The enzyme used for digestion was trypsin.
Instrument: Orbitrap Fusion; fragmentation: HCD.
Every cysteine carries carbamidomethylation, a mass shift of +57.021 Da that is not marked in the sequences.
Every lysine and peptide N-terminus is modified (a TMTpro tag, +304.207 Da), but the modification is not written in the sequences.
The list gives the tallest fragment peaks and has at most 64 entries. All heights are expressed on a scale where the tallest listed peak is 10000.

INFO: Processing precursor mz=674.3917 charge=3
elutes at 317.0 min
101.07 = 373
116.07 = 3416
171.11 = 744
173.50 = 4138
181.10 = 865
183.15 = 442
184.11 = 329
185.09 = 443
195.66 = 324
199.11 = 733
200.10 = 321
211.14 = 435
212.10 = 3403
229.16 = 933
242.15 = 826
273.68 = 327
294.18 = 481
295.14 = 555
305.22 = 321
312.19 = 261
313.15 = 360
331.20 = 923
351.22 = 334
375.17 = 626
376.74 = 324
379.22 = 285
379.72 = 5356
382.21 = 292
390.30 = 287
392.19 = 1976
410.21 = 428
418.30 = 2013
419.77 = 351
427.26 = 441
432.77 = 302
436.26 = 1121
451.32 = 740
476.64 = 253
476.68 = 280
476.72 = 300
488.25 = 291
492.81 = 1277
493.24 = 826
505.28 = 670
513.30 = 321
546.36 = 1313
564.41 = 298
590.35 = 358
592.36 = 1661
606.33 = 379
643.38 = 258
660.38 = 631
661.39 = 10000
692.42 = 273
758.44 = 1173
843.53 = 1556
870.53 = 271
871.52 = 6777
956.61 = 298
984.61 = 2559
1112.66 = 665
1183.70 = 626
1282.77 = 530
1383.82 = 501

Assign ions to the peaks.
116.07: y(1) +P, 229.16: y(2) +L, 427.26: y(4) +PT, 418.30: b(1) +I, 546.36: b(2) +Q, 661.39: b(3) +D, 758.44: b(4) +P, 871.52: b(5) +L, 984.61: b(6) +L, 1112.66: b(7) +Q, 1183.70: b(8) +A, 1282.77: b(9) +V, 1383.82: b(10) +T, 211.14: y(2)-18, 312.19: y(3)-18, 643.38: b(3)-18, 390.30: a(1), 843.53: a(5), 956.61: a(6), 171.11: int. AV, 181.10: int. TP-18, 184.11: int. PN-28, 199.11: int. TP, 200.10: int. QA, 212.10: int. PN, 242.15: int. LQ, 295.14: int. TPN-18, 313.15: int. TPN, 410.21: int. TPNP, 101.07: immonium Q, 305.22: whole tag

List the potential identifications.
1. IQDPLLQAVTPNPTLP | 0.99

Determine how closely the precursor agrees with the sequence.
Error in ppm: +0.2 (calculated m/z 674.3916).

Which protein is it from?
tRNA (guanine-N(7)-)-methyltransferase (Mettl1, Q9Z120), residues 253 to 268.

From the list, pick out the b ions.
b1, b2, b3, b4, b5, b6, b7, b8, b9 and b10.